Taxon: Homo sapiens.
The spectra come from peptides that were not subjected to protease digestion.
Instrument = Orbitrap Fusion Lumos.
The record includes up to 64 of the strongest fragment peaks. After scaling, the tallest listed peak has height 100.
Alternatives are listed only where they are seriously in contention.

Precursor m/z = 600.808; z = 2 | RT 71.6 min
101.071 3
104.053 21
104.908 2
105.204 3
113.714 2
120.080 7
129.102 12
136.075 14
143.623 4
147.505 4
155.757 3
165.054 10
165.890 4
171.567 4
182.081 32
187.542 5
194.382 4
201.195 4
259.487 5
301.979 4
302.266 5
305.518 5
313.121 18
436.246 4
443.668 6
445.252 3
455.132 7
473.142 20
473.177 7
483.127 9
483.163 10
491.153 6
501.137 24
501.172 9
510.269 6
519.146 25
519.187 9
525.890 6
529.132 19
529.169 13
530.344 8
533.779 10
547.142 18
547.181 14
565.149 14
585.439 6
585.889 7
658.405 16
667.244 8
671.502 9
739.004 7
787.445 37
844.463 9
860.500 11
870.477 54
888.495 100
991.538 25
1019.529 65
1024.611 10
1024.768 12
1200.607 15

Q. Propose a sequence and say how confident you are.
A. {"FRLLQETMY": "confident"}

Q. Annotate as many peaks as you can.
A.
888.495 → b7
1019.529 → b8
870.477 → b7-H2O
787.445 → b6
182.081 → y1
991.538 → a8
104.053 → immonium M
313.121 → y2
658.405 → b5
1200.607 → prec
136.075 → immonium Y
860.500 → a7
530.344 → b4
120.080 → immonium F
510.269 → b8++
101.071 → immonium Q